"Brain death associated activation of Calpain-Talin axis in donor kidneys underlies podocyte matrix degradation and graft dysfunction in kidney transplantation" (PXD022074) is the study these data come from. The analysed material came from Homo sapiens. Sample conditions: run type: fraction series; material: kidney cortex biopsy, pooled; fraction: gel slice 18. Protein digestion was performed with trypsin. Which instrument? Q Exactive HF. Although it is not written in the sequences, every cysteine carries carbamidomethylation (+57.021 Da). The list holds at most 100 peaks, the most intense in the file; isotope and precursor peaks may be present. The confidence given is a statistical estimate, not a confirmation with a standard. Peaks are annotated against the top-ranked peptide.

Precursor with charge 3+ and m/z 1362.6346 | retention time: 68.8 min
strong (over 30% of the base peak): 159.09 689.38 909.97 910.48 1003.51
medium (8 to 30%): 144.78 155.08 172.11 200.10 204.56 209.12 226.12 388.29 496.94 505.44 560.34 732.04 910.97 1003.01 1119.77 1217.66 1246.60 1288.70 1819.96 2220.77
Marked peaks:
909.97: y17++
910.48: y17++ 13C
689.38: y6+
159.09: immonium W
560.34: y5+
1217.66: y11+
200.10: b2+
226.12: internal PQ
388.29: y3+
1003.01: y18++
1288.70: y12+
172.11: a2+
Best candidate: QAIDDDCNQTGQMTAGFLDWPQGTFASQVTLEGDKLK
Assignment confidence: 0.60
Precursor neutral mass: 4084.882 Da